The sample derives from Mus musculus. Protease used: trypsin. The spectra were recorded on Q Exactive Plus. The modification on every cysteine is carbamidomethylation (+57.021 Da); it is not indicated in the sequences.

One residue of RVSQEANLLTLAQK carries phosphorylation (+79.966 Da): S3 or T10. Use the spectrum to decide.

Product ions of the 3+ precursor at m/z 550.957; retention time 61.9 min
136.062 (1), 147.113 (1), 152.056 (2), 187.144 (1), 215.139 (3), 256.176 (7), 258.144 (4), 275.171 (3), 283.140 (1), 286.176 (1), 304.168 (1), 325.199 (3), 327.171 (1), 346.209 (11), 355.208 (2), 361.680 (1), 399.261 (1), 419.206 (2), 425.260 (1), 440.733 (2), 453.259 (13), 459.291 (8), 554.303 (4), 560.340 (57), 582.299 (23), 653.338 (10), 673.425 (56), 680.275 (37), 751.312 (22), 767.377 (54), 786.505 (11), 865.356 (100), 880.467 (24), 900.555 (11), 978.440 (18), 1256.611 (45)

With the modification on S3 there is a fit to y_5 at 560.340, y_6 at 673.425 and b_7 at 865.356; with it on T10 there is not. The modification is placed on S3, which gives RVS(ph)QEANLLTLAQK.

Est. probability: 0.99
Fragment annotation: 147.113 is y_1; 275.171 is y_2; 346.209 is y_3; 459.291 is y_4; 560.340 is y_5; 673.425 is y_6; 786.505 is y_7; 900.555 is y_8; 256.176 is b_2; 680.275 is b_5; 751.312 is b_6; 865.356 is b_7; 978.440 is b_8; 258.144 is y_2-NH3; 325.199 is b_3-H3PO4; 453.259 is b_4-H3PO4; 582.299 is b_5-H3PO4; 327.171 is b_6-H3PO4 2+; 767.377 is b_7-H3PO4; 880.467 is b_8-H3PO4; 440.733 is b_8-H3PO4 2+; 187.144 is internal LT-CO; 215.139 is internal LT; 286.176 is internal TLA; 399.261 is internal LTLA